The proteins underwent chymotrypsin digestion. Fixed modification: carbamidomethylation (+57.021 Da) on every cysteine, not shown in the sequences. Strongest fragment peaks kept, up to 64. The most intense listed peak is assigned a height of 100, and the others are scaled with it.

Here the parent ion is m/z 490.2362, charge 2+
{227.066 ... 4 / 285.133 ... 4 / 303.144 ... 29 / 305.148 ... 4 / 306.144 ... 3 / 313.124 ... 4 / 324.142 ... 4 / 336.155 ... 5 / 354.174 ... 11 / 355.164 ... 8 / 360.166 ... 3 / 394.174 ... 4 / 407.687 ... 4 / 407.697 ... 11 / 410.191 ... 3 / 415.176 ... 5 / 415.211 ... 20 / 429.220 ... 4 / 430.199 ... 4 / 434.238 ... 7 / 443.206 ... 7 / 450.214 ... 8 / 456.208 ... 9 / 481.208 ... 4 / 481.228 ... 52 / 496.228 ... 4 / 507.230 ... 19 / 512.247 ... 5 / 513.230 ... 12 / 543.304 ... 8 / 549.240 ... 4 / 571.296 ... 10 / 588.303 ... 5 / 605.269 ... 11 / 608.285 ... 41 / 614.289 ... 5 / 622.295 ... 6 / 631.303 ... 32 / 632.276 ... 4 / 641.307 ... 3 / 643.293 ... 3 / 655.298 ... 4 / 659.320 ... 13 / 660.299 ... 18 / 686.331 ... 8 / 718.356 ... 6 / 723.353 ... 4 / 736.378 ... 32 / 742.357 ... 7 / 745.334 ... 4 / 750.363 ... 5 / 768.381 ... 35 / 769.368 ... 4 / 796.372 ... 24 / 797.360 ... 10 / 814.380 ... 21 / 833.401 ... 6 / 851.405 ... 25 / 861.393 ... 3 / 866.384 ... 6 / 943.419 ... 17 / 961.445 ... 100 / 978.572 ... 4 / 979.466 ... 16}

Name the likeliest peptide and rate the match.
QDKTGFHF
ID confidence: 99%

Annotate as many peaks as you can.
481.228 parent-H2O++ | 608.285 y5+ | 736.378 y6+ | 303.144 y2+ | 851.405 y7+ | 796.372 b7-H2O+ | 814.380 b7+ | 507.230 y4+ | 660.299 b6-NH3+ | 979.466 parent+ | 659.320 b6-H2O+ | 513.230 b5-NH3+ | 407.697 b7++ | 354.174 b3-H2O+ | 797.360 b7-NH3+ | 456.208 b4-NH3+ | 450.214 y3+ | 355.164 b3-NH3+ | 443.206 TGFH internal | 434.238 KTGF internal | 718.356 y6-H2O+ | 833.401 y7-H2O+ | 512.247 b5-H2O+ | 227.066 b2-NH3+ | 285.133 y2-H2O+ | 306.144 TGF internal

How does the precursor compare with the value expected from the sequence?
The m/z should be 490.2352 in theory, so the error is +2.0 ppm.